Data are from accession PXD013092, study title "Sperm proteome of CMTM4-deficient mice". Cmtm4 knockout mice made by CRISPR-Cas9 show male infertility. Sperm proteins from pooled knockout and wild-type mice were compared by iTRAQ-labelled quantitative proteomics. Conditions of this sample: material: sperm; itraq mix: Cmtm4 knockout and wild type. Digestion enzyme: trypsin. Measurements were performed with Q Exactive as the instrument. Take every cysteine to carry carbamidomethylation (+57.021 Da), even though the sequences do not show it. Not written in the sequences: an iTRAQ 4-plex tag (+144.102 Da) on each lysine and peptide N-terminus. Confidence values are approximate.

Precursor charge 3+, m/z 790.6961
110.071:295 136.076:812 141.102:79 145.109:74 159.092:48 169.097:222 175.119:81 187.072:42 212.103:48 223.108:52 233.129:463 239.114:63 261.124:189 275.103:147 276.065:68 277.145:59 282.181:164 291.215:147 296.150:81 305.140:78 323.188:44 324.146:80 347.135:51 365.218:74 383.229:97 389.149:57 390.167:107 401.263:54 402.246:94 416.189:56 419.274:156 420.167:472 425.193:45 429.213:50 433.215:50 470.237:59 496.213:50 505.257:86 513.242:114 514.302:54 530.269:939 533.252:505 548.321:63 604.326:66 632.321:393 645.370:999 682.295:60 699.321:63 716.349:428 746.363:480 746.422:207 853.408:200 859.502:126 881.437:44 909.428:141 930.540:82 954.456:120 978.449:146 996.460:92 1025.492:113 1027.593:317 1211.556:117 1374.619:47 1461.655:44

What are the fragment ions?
[(175.12, "y(1)+"), (433.22, "y(4)+"), (530.27, "y(5)+"), (716.35, "y(6)+"), (853.41, "y(7)+"), (954.46, "y(8)+"), (1025.49, "y(9)+"), (1211.56, "y(11)+"), (1374.62, "y(12)+"), (1461.66, "y(13)+"), (305.14, "b(1)+"), (420.17, "b(2)+"), (533.25, "b(3)+"), (632.32, "b(4)+"), (746.36, "b(5)+"), (909.43, "b(6)+"), (996.46, "b(7)+"), (416.19, "y(4)-NH3+"), (699.32, "y(6)-NH3+"), (978.45, "b(7)-H2O+"), (277.15, "a(1)+"), (505.26, "a(3)+"), (604.33, "a(4)+"), (881.44, "a(6)+"), (187.07, "internal-GE"), (212.10, "internal-PN"), (239.11, "internal-TH"), (296.15, "internal-HW-CO"), (324.15, "internal-HW"), (425.19, "internal-THW"), (110.07, "H immonium"), (136.08, "Y immonium"), (159.09, "W immonium"), (145.11, "whole tag")]

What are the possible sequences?
CDLVNYSYGEATHWPNSGR [99%]

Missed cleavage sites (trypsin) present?
It has none.

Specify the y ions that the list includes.
y1, y4, y5, y6, y7, y8, y9, y11, y12 and y13.